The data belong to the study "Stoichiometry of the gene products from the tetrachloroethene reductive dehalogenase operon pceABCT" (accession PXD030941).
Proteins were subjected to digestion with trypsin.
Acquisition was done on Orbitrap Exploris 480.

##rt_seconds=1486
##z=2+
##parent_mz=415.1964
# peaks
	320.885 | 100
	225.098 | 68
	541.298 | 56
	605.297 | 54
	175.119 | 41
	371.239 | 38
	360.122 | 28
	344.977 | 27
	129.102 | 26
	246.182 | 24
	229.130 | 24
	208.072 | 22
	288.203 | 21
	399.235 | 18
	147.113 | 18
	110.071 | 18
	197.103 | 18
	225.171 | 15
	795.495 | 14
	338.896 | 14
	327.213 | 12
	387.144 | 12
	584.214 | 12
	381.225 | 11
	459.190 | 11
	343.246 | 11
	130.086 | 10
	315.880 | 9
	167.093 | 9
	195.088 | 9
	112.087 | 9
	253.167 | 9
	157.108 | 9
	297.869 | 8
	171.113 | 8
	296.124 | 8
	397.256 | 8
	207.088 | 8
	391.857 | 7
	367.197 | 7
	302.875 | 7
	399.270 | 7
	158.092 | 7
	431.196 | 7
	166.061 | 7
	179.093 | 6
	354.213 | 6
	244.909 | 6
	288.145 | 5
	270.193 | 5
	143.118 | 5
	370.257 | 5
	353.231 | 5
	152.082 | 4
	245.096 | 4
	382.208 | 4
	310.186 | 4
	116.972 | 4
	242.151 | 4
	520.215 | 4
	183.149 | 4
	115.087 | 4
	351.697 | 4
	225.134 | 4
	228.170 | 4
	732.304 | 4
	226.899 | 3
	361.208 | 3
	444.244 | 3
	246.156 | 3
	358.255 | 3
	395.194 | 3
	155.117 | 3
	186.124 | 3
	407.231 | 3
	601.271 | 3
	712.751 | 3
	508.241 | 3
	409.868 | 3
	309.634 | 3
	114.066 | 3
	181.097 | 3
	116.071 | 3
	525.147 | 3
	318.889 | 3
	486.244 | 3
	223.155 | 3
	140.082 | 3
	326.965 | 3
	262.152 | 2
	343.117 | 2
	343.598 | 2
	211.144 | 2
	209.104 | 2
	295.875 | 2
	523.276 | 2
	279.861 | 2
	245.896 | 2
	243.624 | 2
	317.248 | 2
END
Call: SHPM(ox)DVK, probability 99%
Modifications: oxidation on M4
Explained intensity: 35%
Bonds covered: 5 of 6
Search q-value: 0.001
Precursor neutral mass: 828.378 Da
Ions assigned:
110.071: immonium H
129.102: y1-H2O
130.086: y1-NH3
147.113: y1
197.103: a2
207.088: b2-H2O
225.098: b2
228.170: y2-H2O
246.182: y2
360.122: int(PM(ox)D)
361.208: y3
444.244: y4-CH4SO
459.190: int(PM(ox)DV)
508.241: y4
520.215: b5-CH4SO
541.298: y5-CH4SO
584.214: b5
605.297: y5